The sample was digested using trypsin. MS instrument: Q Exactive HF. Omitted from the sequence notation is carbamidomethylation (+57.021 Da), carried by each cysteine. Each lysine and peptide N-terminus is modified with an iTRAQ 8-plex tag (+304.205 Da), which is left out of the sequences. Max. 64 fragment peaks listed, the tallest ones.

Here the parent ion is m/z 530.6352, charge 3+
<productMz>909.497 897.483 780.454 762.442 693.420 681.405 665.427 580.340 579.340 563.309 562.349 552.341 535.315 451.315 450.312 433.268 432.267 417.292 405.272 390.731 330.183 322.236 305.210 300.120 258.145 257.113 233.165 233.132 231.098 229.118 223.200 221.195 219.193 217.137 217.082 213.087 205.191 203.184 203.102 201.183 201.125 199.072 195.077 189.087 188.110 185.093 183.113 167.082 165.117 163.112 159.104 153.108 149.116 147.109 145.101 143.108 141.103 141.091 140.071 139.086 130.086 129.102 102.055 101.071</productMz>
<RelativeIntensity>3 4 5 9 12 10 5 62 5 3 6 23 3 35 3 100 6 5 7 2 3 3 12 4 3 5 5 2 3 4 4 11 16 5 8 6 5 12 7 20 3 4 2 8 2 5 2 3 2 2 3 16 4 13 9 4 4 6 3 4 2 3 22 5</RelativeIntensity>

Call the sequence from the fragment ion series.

The neutral mass is 1588.884 Da for the 3+ precursor at m/z 530.6352.

y ladder, read from the C-terminal end, beginning with water plus a proton (19.018):
y1 451.315: +432.297 = K(+304.21)
y3 681.405: +230.090 = a mass that would fit E + T, or M + V
y5 897.483: +216.078 = a mass that would fit D + T, or E + S
The whole peptide (MH+) lies 692.41 above the last y ion, matching residues not identified by this step

In the b series, reading runs from the N-terminus and begins at a proton (1.007):
b1 433.268: +432.261 = Q with the terminal +304.21
b2 580.340: +147.072 = F
b3 693.420: +113.080 = L/I
b4 780.454: +87.034 = S
b5 909.497: +129.043 = E
From the last b ion up to MH+ less water: 662.38 = residues not identified by this step

Result: QFLSE(230.090 Da)K, incomplete where a mass is shown. Any L could be I.

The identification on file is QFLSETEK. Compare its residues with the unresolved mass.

230.090: TE, 230.090 by calculation
The peptide's calculated mass is 1588.892 Da.

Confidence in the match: 99%
Matched peaks: 101.071 [Imm-Q] | 102.055 [Imm-E] | 189.087 [int(SE-CO)] | 199.072 [int(SE-H2O)] | 203.102 [int(ET-CO)] | 213.087 [int(ET-H2O)] | 217.082 [int(SE)] | 231.098 [int(ET)] | 305.210 [cleaved tag] | 405.272 [a1] | 433.268 [b1] | 451.315 [y1] | 552.341 [a2] | 562.349 [y2-H2O] | 563.309 [b2-NH3] | 580.340 [b2] | 665.427 [a3] | 681.405 [y3] | 693.420 [b3] | 762.442 [b4-H2O] | 780.454 [b4] | 897.483 [y5] | 909.497 [b5]